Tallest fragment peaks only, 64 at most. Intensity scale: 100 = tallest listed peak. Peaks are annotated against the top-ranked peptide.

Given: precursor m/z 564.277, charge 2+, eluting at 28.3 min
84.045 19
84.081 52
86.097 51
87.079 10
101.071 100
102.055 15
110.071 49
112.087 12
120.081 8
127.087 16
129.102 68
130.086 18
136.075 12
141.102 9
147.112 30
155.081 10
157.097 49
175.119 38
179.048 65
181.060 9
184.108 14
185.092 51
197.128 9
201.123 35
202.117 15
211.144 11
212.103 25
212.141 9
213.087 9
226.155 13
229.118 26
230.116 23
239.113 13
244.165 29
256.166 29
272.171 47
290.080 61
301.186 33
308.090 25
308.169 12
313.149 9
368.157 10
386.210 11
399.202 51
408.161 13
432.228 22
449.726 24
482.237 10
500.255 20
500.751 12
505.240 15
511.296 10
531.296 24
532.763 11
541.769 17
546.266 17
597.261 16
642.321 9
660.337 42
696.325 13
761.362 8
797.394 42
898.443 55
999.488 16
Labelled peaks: y1 147.11 | y2 244.17 | y3 301.19 | y4 432.23 | y5 531.30 | y6 660.34 | y7 797.39 | y7^2+ 399.20 | y8 898.44 | y8^2+ 449.73 | y9 999.49 | b2 230.12 | b5 597.26 | b6 696.33 | y1-18 129.10 | y1-17 130.09 | y2-18 226.16 | y6-18 642.32 | b2-18 212.10 | b3-18 313.15 | a1 101.07 | a2 202.12 | int. GP-28 127.09 | int. GP 155.08 | int. EV-28 201.12 | int. EV 229.12 | int. TH 239.11 | int. THE 368.16 | imm(E-18) 84.05 | imm(K-17) 84.08 | imm(E) 102.06 | imm(H) 110.07
First choice: [Carbamidomethyl]-ATTHEVMGPK 90%
Mods: carbamidomethylation on the N-terminus; Formula: C47H78N14O16S; Theoretical neutral mass: 1126.5441 Da; Explained intensity: 57%; From protein: Clathrin coat assembly protein AP180 (Snap91, Q61548); Protein positions: 29-38; Organism: Mus musculus; Precursor neutral mass: 1126.539 Da; Residues whose order the peaks leave open: none

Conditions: Species of origin: Mus musculus. The sample: genotype: wild type. Proteins were digested with trypsin. Spectra were recorded on Q Exactive Plus using HCD fragmentation.